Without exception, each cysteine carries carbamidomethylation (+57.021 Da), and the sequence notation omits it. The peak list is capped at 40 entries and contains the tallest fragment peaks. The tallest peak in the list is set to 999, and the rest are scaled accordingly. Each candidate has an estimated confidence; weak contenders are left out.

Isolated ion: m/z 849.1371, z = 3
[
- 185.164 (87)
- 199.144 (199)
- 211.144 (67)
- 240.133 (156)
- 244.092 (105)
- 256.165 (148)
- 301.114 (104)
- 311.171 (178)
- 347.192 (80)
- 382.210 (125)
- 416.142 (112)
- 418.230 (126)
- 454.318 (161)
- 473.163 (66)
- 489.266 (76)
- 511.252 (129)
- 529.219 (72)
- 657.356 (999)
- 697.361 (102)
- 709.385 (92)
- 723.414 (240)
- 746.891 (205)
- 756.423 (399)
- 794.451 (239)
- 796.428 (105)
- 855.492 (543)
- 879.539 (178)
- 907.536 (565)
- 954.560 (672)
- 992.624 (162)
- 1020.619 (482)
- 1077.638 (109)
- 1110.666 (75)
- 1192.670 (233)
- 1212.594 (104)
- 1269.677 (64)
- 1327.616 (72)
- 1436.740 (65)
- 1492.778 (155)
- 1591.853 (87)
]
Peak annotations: 199.144 = b2, 240.133 = int PAA, 244.092 = int DQ, 256.165 = int GVV, 301.114 = int GDQ, 311.171 = int PAAA, 347.192 = y3, 382.210 = int PAAAA, 416.142 = int GDQD, 418.230 = y4, 454.318 = b4, 489.266 = y5, 511.252 = int PAAAAE, 657.356 = y7, 723.414 = b7, 746.891 = b15^2, 756.423 = y8, 794.451 = b8, 796.428 = b16^2, 855.492 = y9, 879.539 = a9, 907.536 = b9, 954.560 = y10, 992.624 = a10, 1020.619 = b10, 1077.638 = b11, 1192.670 = b12, 1492.778 = b15, 1591.853 = b16
Top candidate: VVVRPGDAIIGDQDGVVVVPAAAAEK - 0.99
Formula: C112H189N31O36 | Explained intensity: 89% | Protein match: 4-hydroxy-4-methyl-2-oxoglutarate aldolase (PANT1444_LOCUS11995, A0A7S0EUQ9)

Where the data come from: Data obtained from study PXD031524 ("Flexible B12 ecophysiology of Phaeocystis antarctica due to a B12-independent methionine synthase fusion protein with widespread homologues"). Organism of origin: Phaeocystis antarctica. Proteins were digested with trypsin. Recorded on Q Exactive.